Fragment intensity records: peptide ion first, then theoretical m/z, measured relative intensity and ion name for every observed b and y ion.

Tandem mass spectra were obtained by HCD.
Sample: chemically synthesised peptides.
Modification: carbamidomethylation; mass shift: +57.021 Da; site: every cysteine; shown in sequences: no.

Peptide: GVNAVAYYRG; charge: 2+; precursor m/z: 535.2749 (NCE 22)
157.097,80 [b2]
232.140,20 [y2]
271.140,180 [b3]
342.177,360 [b4]
395.204,90 [y3]
441.246,210 [b5]
457.230,110 [y8 2+]
497.759,30 [b9 2+]
512.283,80 [b6]
558.267,270 [y4]
629.304,999 [y5]
675.346,20 [b7]
728.373,450 [y6]
799.410,140 [y7]
838.409,10 [b8]
913.453,160 [y8]

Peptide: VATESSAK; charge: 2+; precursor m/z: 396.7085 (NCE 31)
147.113,310 [y1]
171.113,370 [b2]
218.150,110 [y2]
305.182,180 [y3]
311.656,40 [y6 2+]
392.214,519 [y4]
521.257,180 [y5]
622.304,999 [y6]
693.341,799 [y7]

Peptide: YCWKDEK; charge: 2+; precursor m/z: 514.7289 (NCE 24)
147.113,130 [y1]
276.155,869 [y2]
324.101,350 [b2]
391.182,70 [y3]
433.197,240 [y6 2+]
510.181,50 [b3]
519.277,90 [y4]
638.276,30 [b4]
705.357,659 [y5]
753.302,999 [b5]
865.387,170 [y6]
882.345,100 [b6]

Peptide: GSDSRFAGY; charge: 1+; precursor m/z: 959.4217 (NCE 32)
182.081,20 [y1]
239.103,20 [y2]
260.088,20 [b3]
347.120,40 [b4]
457.208,20 [y4]
503.221,130 [b5]
613.309,30 [y5]
650.289,30 [b6]
700.341,999 [y6]
721.326,20 [b7]
778.348,50 [b8]
815.368,20 [y7]